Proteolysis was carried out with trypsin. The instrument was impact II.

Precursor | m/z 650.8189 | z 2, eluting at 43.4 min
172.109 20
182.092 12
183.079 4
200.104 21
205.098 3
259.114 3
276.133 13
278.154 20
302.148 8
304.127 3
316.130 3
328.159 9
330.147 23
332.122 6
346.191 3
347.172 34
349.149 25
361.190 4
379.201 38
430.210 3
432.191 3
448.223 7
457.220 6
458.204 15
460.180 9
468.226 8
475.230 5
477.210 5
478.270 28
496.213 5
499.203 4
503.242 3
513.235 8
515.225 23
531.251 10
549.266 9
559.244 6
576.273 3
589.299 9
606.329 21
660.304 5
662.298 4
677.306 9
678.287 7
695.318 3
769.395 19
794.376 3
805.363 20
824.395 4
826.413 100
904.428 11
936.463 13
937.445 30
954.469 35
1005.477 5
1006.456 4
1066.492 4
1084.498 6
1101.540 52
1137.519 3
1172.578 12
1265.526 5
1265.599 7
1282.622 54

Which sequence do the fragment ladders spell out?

The neutral mass is 1299.623 Da for the 2+ precursor at m/z 650.8189.

y series from the C-terminal end, starting value H2O + H+ (19.018):
y2 278.154: +259.136 = possibly K + M
y3 379.201: +101.047 = T
y4 478.270: +99.069 = V
y5 606.329: +128.059 = Q
y6 769.395: +163.066 = Y
y7 826.413: +57.018 = G
y8 954.469: +128.056 = Q
y9 1101.540: +147.071 = F
y10 1172.578: +71.038 = A
MH+ minus the last y ion: 128.05 = Q

Here is the b series, read from the N-terminus and starting from a proton (1.007):
b2 200.104: +199.097 = possibly A + Q
b3 347.172: +147.068 = F
b4 475.230: +128.058 = Q
b6 695.318: +220.088 = possibly G + Y

Together the steps give QAFQGYQVT[259.136 Da], with each open stretch written as its mass.

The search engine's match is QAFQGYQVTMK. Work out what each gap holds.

The gap of 259.136 is MK, calculated 259.135.
The peptide's calculated mass is 1299.628 Da.

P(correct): 0.99
What each peak is:
a2	172.109
b2-H2O	182.092
b2-NH3	183.079
b2	200.104
internal FQ	276.133
y2	278.154
b3-NH3	330.147
b3	347.172
internal QGY	349.149
y3-H2O	361.190
y3	379.201
internal GYQV	448.223
b4-H2O	457.220
b4-NH3	458.204
b4	475.230
internal QGYQ	477.210
y4	478.270
b5-NH3	515.225
y5-NH3	589.299
y5	606.329
b6-H2O	677.306
b6-NH3	678.287
b6	695.318
y6	769.395
b7-H2O	805.363
y7	826.413
b8-H2O	904.428
y8-H2O	936.463
y8-NH3	937.445
y8	954.469
b9-H2O	1005.477
b9-NH3	1006.456
y9	1101.540
y10	1172.578